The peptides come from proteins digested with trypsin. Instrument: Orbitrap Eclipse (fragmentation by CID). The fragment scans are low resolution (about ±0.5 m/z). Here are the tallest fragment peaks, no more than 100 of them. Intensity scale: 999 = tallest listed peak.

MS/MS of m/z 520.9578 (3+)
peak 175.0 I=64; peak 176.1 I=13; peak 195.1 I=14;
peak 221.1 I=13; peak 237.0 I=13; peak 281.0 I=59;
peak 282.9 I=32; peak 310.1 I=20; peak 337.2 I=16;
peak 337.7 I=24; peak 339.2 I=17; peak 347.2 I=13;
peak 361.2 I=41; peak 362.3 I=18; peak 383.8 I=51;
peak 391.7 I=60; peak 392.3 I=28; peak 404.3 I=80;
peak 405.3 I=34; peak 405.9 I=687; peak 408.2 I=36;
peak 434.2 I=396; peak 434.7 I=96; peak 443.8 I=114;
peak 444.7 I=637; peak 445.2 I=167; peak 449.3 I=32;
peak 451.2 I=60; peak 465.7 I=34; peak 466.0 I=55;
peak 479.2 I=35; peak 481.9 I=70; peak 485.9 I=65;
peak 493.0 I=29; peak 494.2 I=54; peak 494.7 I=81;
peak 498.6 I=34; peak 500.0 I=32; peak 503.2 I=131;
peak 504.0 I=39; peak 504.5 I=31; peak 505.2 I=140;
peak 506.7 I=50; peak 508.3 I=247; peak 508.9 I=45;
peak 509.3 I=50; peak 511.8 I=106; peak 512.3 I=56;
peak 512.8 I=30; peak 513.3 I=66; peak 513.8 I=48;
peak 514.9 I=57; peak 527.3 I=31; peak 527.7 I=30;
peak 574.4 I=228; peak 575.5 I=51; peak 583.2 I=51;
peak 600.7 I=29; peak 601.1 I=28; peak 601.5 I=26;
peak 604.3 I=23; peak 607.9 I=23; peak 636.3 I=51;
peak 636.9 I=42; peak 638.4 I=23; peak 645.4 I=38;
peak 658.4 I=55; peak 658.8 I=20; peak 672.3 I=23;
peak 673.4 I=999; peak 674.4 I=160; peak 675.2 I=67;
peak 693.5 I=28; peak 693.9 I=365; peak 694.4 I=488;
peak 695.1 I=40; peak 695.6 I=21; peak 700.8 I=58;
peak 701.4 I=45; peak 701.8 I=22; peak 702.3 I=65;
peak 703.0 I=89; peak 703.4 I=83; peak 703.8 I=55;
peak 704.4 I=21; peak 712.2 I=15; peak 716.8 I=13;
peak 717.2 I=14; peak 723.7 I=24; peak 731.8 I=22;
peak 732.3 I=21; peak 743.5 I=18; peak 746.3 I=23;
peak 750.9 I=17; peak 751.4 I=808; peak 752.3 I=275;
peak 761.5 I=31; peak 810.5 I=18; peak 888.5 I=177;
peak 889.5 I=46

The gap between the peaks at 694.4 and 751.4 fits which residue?
Difference 57.0, in line with glycine (G) (residue mass 57.0).

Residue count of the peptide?
It has 11 residues.

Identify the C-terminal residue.
That is arginine (R).

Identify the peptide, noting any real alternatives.
[TMTpro]-VVAVHGWFADR
Conf.: very strong

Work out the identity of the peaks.
| m/z | ion |
|---|---|
| 175.0 | y1 |
| 361.2 | y3 |
| 404.3 | b1 |
| 405.9 | b5++ |
| 434.2 | b6++ |
| 444.7 | y7++ |
| 494.7 | y8++ |
| 503.2 | b2 |
| 508.3 | y4 |
| 574.4 | b3 |
| 575.5 | b3 isotope |
| 673.4 | b4 |
| 674.4 | b4 isotope |
| 693.9 | b10++ |
| 694.4 | y5 |
| 751.4 | y6 |
| 752.3 | y6 isotope |
| 810.5 | b5 |
| 888.5 | y7 |
| 889.5 | y7 isotope |

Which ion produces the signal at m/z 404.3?
m/z 404.3, ion b1, the first residue (V), charge 1+.

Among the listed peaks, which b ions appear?
b1, b2, b3, b4, b5, b6 and b10.